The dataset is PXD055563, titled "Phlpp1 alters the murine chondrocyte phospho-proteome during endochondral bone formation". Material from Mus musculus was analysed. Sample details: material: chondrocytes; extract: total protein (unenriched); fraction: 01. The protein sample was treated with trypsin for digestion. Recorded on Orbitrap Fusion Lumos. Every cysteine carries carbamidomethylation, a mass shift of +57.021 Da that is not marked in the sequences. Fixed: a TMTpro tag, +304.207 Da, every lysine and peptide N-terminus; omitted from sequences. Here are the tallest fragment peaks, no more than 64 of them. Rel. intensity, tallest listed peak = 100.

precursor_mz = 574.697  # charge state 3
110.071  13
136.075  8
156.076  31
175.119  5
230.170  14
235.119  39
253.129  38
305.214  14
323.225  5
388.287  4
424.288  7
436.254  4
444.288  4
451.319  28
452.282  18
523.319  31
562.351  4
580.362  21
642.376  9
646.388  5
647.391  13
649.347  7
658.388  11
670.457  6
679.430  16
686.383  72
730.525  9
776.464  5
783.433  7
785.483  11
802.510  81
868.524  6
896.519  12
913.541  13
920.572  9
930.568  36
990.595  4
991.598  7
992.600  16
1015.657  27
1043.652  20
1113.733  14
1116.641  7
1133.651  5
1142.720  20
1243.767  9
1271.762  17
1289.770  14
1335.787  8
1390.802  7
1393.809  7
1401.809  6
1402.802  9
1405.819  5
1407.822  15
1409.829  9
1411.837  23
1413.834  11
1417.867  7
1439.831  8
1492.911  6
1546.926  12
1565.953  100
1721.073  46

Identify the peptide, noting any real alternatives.
RLLDQIVEK
How sure: near certain
Runners-up: -

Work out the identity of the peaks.
802.510 [b4]; 930.568 [b5]; 451.319 [y1]; 1015.657 [a6]; 580.362 [y2]; 1043.652 [b6]; 1142.720 [b7]; 1271.762 [b8]; 679.430 [y3]; 305.214 [tag ion]; 913.541 [b5-NH3]; 785.483 [b4-NH3]; 1243.767 [y8-H2O]; 920.572 [y5]; 670.457 [b3-NH3]; 562.351 [y2-H2O]